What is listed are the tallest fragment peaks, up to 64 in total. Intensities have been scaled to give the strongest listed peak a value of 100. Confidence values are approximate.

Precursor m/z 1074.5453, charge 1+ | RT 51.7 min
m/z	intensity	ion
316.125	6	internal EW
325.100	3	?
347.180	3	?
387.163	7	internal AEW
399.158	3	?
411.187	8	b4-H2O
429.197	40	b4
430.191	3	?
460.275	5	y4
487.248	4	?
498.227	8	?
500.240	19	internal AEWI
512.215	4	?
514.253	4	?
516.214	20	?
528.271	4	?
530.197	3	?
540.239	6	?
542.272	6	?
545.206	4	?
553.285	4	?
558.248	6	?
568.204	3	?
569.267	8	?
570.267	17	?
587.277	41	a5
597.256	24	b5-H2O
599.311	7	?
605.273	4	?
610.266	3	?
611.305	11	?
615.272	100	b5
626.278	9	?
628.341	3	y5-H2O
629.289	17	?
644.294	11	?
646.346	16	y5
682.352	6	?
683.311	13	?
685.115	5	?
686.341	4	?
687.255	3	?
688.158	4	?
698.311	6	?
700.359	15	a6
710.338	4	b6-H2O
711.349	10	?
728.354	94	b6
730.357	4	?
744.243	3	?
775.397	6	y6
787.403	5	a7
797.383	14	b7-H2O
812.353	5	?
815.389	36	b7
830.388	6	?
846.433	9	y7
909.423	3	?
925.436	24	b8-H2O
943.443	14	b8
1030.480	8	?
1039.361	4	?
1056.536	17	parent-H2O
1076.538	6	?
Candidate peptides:
* EVAEWISQL (prob. 99%)
Mods: none | Elemental formula: C49H75N11O16 | Theoretical neutral mass: 1073.5393 Da | Share of listed intensity explained: 66% | Cleavages seen: 7 of 8 | Protein match: Sterile alpha motif domain-containing protein 15 (SAMD15, Q9P1V8) | Position in protein: 549-557 | Species: Homo sapiens | Order taken from the database: E1-V2

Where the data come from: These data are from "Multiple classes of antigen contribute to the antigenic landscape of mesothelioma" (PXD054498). Taxonomy: Homo sapiens. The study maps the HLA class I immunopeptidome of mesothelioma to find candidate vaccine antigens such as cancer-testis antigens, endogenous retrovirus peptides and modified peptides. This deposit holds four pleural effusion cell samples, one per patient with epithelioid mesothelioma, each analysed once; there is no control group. Conditions of this sample: material: pleural effusion cells; clinical group: epithelioid malignant pleural mesothelioma; extract: HLA class I peptides (W6/32 immunoprecipitation). There was no protease digestion in this experiment. Instrument: Bruker Daltonics timsTOF series.